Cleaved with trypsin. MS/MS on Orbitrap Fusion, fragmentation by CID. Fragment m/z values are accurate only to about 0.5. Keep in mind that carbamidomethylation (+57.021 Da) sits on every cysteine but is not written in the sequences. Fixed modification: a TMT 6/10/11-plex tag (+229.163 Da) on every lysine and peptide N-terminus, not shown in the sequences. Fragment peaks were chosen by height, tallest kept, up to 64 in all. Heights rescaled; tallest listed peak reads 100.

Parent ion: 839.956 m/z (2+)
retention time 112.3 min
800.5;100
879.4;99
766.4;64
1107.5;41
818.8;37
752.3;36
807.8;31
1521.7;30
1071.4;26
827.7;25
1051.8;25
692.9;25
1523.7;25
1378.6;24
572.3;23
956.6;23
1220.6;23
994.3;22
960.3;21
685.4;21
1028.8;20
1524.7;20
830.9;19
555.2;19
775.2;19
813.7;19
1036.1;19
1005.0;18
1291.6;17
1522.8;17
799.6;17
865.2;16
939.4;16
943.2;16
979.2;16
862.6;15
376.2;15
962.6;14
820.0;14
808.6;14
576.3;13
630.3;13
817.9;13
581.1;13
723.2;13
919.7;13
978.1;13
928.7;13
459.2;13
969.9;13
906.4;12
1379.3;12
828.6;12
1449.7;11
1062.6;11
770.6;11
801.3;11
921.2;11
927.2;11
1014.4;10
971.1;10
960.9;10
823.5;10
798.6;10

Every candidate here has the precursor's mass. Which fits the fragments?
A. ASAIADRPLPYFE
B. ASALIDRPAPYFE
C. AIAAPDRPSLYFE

ASALIDRPAPYFE, choice B. Counting the matched b and y ions gives 11 for A, 15 for B and 4 for C.

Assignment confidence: near certain
Fragment ions:
  800.5 b6
  879.4 y7
  766.4 b12^2
  1107.5 y9
  1378.6 y12
  572.3 b4
  956.6 b7
  1220.6 y10
  994.3 y8
  685.4 b5
  830.9 precursor-18^2
  555.2 y4
  1291.6 y11
  939.4 b7-17
  723.2 y6
  459.2 b3
  801.3 b6 M+1